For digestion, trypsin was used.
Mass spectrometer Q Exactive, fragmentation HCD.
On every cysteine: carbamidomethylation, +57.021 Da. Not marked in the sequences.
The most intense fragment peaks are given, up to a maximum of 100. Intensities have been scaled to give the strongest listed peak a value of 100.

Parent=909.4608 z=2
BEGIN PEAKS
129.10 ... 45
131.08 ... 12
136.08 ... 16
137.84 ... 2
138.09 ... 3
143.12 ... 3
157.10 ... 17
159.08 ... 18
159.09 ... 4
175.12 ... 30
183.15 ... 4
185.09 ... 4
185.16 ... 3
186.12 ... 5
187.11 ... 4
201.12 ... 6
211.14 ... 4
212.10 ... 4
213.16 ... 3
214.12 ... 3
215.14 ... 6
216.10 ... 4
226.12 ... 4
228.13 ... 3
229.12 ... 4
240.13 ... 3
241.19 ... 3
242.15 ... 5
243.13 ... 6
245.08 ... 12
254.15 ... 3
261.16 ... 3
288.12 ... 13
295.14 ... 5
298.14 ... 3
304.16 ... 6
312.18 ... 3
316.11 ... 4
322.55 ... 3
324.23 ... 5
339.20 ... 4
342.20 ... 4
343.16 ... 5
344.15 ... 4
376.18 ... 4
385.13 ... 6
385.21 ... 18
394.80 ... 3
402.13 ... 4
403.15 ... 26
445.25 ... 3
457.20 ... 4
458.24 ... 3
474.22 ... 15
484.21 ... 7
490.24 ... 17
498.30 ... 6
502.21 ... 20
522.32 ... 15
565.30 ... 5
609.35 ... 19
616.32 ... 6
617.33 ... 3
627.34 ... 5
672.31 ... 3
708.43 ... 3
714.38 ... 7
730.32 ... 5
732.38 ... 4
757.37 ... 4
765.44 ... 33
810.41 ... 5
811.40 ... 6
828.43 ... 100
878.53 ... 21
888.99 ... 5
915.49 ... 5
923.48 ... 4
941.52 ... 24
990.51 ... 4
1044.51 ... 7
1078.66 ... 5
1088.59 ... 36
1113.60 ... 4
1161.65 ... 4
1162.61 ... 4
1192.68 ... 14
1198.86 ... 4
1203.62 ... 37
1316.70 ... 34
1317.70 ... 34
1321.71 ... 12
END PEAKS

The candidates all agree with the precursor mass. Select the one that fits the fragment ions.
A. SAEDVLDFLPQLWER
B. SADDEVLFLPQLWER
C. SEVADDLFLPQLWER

It's A: SAEDVLDFLPQLWER.

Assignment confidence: very high
Interpreted peaks: a2 = 131.08, b2 = 159.08, Imm-W = 159.09, y1 = 175.12, internal LP-CO = 183.15, internal VL-CO = 185.16, internal LD-CO = 201.12, internal LP = 211.14, internal VL = 213.16, internal PQ = 226.12, internal LD = 229.12, internal QL = 242.15, internal ED = 245.08, internal FL = 261.16, b3 = 288.12, y2 = 304.16, internal LPQ = 339.20, internal EDV = 344.15, internal LDF = 376.18, b4-H2O = 385.13, b4 = 403.15, a5 = 474.22, b5-H2O = 484.21, y3 = 490.24, b5 = 502.21, b7 = 730.32, y6-NH3 = 811.40, y6 = 828.43, y7 = 941.52, y8 = 1088.59, y9 = 1203.62, y10 = 1316.70, y10 isotope = 1317.70